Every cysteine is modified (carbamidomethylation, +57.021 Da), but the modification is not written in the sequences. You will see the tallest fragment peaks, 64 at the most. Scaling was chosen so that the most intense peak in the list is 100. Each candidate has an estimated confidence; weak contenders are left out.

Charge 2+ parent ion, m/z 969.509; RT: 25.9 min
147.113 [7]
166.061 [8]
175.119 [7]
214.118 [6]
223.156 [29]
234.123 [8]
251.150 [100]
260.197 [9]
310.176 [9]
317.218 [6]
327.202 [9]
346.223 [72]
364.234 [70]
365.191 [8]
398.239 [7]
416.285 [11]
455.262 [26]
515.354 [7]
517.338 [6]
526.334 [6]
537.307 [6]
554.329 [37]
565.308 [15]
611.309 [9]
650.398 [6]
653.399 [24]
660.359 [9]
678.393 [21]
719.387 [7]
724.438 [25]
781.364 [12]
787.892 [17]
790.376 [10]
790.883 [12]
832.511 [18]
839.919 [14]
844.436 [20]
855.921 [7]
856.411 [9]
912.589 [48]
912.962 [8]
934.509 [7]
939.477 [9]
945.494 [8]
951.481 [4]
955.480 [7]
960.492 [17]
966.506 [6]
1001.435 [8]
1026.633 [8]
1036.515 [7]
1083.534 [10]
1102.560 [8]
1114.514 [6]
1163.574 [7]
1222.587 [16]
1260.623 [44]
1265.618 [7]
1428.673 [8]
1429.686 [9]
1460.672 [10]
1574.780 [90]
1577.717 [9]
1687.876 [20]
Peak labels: 147.113 = y1 +K; 260.197 = y2 +L; 517.338 = y5 +SAV; 719.387 = y7 +SD; 939.477 = y9 +GY; 1163.574 = y11 +HS; 1260.623 = y12 +P; 1574.780 = y15 +SNL; 787.892 = y15^2; 1687.876 = y16 +L; 844.436 = y16^2; 912.962 = y17^2 +H; 251.150 = b2 +IH; 364.234 = b3 +L; 565.308 = b5 +SN; 678.393 = b6 +L; 790.376 = b15^2; 839.919 = b16^2 +V; 346.223 = b3-H2O; 223.156 = a2; 650.398 = a6; 790.883 = b15^2 iso1
Proposed peptide: IHLSNLPHSGYSDSAVLK
Estimated confidence: high, 99%
Mods: none
Elemental formula: C86H136N24O27
Monoisotopic mass: 1937.0007 Da
Explained intensity: 55%
From protein: Matrin-3 (MATR3, P43243)
Residues: 498-515
Species: Homo sapiens
Precursor neutral mass: 1937.003 Da
Stretches of unproven order: S4-N5, H8-S9, G10-Y11, S12-D13, S14-A15

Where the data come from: Sample species: Homo sapiens. Experimental condition: run type: fraction series; strain: Hep3B; material: cells; health: hepatocellular carcinoma; method: Q Exactive, data-dependent LC-MS/MS; fraction: fraction 9. Fragmented by HCD.